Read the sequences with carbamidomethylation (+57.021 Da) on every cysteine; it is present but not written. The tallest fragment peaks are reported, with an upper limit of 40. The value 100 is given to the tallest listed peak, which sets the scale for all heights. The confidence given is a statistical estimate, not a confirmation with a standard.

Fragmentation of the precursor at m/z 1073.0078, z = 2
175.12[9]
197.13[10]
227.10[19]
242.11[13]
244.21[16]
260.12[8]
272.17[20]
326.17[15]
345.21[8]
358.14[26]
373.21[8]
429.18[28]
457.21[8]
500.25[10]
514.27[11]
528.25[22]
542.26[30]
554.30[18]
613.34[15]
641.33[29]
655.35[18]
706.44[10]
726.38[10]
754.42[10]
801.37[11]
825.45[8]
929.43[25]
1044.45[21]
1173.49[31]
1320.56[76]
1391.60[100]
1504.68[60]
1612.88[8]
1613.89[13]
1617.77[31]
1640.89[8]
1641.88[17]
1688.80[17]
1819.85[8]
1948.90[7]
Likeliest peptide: VPEMALLAFEDQCSPANPR 0.99
Chemical formula: C92H145N25O30S2 | Calculated mass: 2144.0031 Da | Precursor mass error: -0.9 ppm | Cleavages seen: 15 of 18 | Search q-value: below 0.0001 | Precursor neutral mass: 2144.001 Da | Order not fixed by the main ion series: V1-P2, P15-N17
Assignments: {"y1": 175.12, "b2": 197.13, "int(PE)": 227.10, "y2": 272.17, "b3": 326.17, "int(PEM)": 358.14, "int(PEMA)": 429.18, "b4": 457.21, "a5": 500.25, "b5": 528.25, "int(PEMAL)": 542.26, "y5": 554.30, "b6": 641.33, "int(PEMALL)": 655.35, "b7": 754.42, "y7": 801.37, "b8": 825.45, "y8": 929.43, "y9": 1044.45, "y10": 1173.49, "y11": 1320.56, "y12": 1391.60, "b13": 1504.68, "y14": 1617.77, "y15": 1688.80, "y16": 1819.85, "y17": 1948.90}

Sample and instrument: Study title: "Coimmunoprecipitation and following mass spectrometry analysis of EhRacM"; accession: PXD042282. Species of origin: Entamoeba histolytica HM-1:IMSS. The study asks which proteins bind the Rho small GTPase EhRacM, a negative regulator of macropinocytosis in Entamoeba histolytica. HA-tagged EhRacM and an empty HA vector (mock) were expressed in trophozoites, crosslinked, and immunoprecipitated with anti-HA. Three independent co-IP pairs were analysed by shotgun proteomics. Recorded for this sample: strain: HM-1:IMSS; material: trophozoites; genotype: empty vector (pEhEx-HA mock); treatment: DSP crosslinking; medium: BIS medium; extract: anti-HA co-immunoprecipitation eluate. The protein sample was treated with trypsin for digestion. Instrument = Orbitrap Fusion Lumos.